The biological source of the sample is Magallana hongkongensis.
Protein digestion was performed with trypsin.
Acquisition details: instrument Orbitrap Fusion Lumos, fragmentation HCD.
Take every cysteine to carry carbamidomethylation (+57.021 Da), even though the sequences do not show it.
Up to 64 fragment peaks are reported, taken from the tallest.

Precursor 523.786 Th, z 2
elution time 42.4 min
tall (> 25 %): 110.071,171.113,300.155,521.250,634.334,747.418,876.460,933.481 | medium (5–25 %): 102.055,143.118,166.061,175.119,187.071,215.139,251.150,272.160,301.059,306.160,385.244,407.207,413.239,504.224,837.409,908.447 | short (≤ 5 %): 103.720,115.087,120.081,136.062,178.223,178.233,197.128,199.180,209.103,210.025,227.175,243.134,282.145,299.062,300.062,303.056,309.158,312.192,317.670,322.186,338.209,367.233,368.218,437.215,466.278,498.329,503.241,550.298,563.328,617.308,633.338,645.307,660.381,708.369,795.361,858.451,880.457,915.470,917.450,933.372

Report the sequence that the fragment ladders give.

In neutral form, the 2+ precursor at m/z 523.786 has a mass of 1045.557 Da.

y-ion series, C-terminus onward, starting at 19.018 (water plus a proton):
y1 175.119: +156.101 = R
y2 306.160: +131.041 = M
y3 407.207: +101.047 = T
y4 521.250: +114.043 = N
y5 634.334: +113.084 = L/I
y6 747.418: +113.084 = L/I
y7 876.460: +129.042 = E
y8 933.481: +57.021 = G
How far from the last y ion to MH+? 113.08 = L/I

b fragments, read from the N-terminus, starting with one proton (1.007):
b2 171.113: +170.106 = possibly A + V, or G + L/I
b3 300.155: +129.042 = E
b4 413.239: +113.084 = L/I

So the match is LGEIINTMR, and its mass works out to 1045.559 Da. The steps do not tell L from I, so the letters chosen there are not shown by the ladders.

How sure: confident, 99%
Fragment annotation: {"634.334": "y5", "933.481": "y8", "300.155": "b3", "747.418": "y6", "521.250": "y4", "171.113": "b2", "876.460": "y7", "385.244": "a4", "413.239": "b4", "407.207": "y3", "187.071": "int GE", "175.119": "y1", "102.055": "immonium E", "215.139": "int EI-28", "504.224": "y4-17", "143.118": "a2", "272.160": "a3", "306.160": "y2", "243.134": "int EI", "915.470": "y8-18", "199.180": "int II-28", "617.308": "y5-17", "503.241": "y4-18", "309.158": "y5-17^2", "858.451": "y7-18", "227.175": "int II", "282.145": "b3-18", "317.670": "y5^2"}